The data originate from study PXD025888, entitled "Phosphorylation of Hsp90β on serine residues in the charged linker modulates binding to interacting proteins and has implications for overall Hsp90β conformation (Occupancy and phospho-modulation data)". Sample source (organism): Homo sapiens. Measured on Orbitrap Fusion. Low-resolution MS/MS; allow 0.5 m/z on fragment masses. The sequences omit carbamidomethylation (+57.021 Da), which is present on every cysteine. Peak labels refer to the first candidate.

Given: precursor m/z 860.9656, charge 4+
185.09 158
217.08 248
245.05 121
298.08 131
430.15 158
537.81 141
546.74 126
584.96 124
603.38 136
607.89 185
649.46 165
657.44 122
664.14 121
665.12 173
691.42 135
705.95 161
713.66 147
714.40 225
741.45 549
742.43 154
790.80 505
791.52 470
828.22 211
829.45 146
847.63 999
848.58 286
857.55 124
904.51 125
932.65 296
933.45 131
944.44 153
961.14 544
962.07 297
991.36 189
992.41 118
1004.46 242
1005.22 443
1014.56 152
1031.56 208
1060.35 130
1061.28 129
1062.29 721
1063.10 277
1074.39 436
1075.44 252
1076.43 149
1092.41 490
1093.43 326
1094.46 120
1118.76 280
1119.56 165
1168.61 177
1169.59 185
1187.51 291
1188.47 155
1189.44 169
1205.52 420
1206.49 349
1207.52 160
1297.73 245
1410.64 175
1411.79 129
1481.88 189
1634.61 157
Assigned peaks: [(217.08, "a2"), (245.05, "b2"), (546.74, "b9^2"), (584.96, "y10^2"), (603.38, "b10^2"), (649.46, "y11^2"), (665.12, "b6"), (691.42, "y6"), (705.95, "y12^2"), (741.45, "y13^2"), (790.80, "y14^2"), (828.22, "b7"), (847.63, "y15^2"), (857.55, "y7"), (904.51, "y16^2"), (932.65, "y17^2"), (944.44, "y8"), (961.14, "y18^2"), (991.36, "b8"), (992.41, "b8 13C"), (1004.46, "y19^2 or y27^3"), (1014.56, "y9-NH3"), (1031.56, "y9"), (1062.29, "y20^2"), (1074.39, "b9-H2O"), (1075.44, "b9-H2O 13C"), (1092.41, "b9"), (1093.43, "b9 13C"), (1118.76, "y21^2"), (1168.61, "y10"), (1187.51, "b10-H2O"), (1188.47, "b10-H2O 13C"), (1205.52, "b10 or b22^2"), (1297.73, "y11"), (1410.64, "y12"), (1411.79, "y12 13C"), (1481.88, "y13"), (1634.61, "b15")]
Top hit: MLEGPHYYTILDSGGIIVAIEHSSR[Label:13C(6)15N(4)]PINVIK[Label:13C(6)15N(2)] (confidence 99%)
Formula: C143[13C]12H248N34[15N]6O45S; Mass error: +1.2 ppm; Matched intensity: 67%; Backbone bonds with an ion: 20 of 30; Protein: Sortilin (SORT1, Q99523); Location: 518-548